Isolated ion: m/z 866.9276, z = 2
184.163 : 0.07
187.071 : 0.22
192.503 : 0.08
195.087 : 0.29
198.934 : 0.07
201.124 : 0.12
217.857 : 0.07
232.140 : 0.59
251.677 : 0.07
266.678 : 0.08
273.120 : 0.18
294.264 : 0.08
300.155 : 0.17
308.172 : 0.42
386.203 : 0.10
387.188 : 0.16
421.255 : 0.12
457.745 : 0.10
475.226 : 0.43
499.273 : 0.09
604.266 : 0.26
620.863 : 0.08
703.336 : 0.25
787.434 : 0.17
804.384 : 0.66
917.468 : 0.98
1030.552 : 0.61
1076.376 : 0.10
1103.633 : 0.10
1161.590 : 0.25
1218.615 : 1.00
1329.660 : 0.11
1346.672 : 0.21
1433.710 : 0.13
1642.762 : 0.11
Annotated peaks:
b2 187.071
LS internal 201.124
y2 232.140
SQG internal 273.120
b3 300.155
LSQG internal 386.203
b4 387.188
y5 475.226
y6 604.266
y7 703.336
y8 804.384
y9 917.468
y10 1030.552
y11 1161.590
y12 1218.615
y13 1346.672
y14 1433.710
Rank 1: GELSQGMILTVEGADGR (confident)
Modified residues: none
Monoisotopic mass: 1731.8461 Da
Share of listed intensity explained: 74%
From protein: Methionine--tRNA ligase (metG, P59077)
Order not fixed by the main ion series: G1-E2, G13-D15, G16-R17

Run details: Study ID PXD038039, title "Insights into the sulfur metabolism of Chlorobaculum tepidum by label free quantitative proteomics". This one is from Chlorobaculum tepidum TLS. Peptides were produced with trypsin as the protease. How were the ions fragmented? By HCD.